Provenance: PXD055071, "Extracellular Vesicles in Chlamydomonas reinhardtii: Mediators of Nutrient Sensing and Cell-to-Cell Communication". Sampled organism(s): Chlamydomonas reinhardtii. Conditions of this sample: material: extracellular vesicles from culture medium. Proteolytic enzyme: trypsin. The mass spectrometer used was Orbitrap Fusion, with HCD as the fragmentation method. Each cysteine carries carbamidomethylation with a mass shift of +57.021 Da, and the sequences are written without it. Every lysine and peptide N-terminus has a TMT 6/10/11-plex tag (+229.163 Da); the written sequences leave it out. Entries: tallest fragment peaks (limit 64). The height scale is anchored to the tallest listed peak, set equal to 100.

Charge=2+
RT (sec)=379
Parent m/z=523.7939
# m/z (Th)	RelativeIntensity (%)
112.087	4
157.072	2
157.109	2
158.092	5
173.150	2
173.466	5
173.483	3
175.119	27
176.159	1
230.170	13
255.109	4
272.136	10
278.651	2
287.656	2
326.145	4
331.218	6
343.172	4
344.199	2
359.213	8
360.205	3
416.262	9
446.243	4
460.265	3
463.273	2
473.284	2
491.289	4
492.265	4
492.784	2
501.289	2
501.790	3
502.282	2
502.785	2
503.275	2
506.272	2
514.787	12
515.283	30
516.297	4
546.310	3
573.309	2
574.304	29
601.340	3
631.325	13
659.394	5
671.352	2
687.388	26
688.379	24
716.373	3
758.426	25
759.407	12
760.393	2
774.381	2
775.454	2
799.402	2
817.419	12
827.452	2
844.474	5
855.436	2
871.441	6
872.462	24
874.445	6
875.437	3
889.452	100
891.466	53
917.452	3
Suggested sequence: ESQLANR 0.99
Elemental formula: C40[13C]4H76N13[15N]O15 | Calculated monoisotopic mass: 1045.5719 Da | Precursor mass error: +1.3 ppm | Intensity explained: 48% | From protein: NAD(P)-binding domain-containing protein (CHLRE_06g269050v5, A0A2K3DN68) | Residues: 342-348 | Measured neutral mass: 1045.573 Da | Order not shown by the fragments: none
Explained peaks:
112.087 → imm R-17
157.109 → y1-18
158.092 → y1-17
175.119 → y1
230.170 → intact tag
272.136 → y2-17
331.218 → a1
343.172 → y3-17
359.213 → b1
446.243 → b2
473.284 → y4
514.787 → p-18^2
515.283 → p-17^2
546.310 → a3
574.304 → b3
601.340 → y5
659.394 → a4
671.352 → y6-17
687.388 → b4
688.379 → y6
758.426 → b5
844.474 → a6
855.436 → b6-17
872.462 → b6